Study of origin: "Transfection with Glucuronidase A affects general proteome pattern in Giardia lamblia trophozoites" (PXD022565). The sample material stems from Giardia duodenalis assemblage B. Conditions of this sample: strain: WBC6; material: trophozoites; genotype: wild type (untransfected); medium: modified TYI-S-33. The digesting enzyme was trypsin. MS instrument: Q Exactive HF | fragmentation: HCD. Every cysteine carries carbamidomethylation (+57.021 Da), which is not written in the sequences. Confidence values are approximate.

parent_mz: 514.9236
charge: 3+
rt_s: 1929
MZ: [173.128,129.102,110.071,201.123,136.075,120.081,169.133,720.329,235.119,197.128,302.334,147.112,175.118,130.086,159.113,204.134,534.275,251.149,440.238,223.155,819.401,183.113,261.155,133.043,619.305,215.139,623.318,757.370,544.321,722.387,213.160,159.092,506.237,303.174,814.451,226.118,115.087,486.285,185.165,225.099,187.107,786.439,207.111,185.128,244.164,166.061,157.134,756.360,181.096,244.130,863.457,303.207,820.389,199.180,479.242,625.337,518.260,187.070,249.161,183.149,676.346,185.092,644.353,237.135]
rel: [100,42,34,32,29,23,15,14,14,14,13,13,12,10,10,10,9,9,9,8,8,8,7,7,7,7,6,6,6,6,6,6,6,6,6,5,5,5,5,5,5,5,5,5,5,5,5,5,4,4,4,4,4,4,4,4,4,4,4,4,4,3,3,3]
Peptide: SIEGLSHVADLCNK [0.90]
PTMs: only the fixed ones
Molecular formula: C64H107N19O23S
Share of listed intensity explained: 44%
Bond coverage: 5 of 13
From protein: Protein 21.1 (QR46_3801, A0A132NQC2)
Organism: Giardia duodenalis
Order not fixed by the main ion series: S1-I2, E3-H7, A9-C12
What each peak is: 147.112 (y1+ +K), 261.155 (y2+ +N), 720.329 (y6+), 819.401 (y7+ +V), 201.123 (b2+ +SI), 129.102 (y1-H2O+), 130.086 (y1-NH3+), 244.130 (y2-NH3+), 183.113 (b2-H2O+), 173.128 (a2+), 110.071 (H immonium), 133.043 (C(cam) immonium)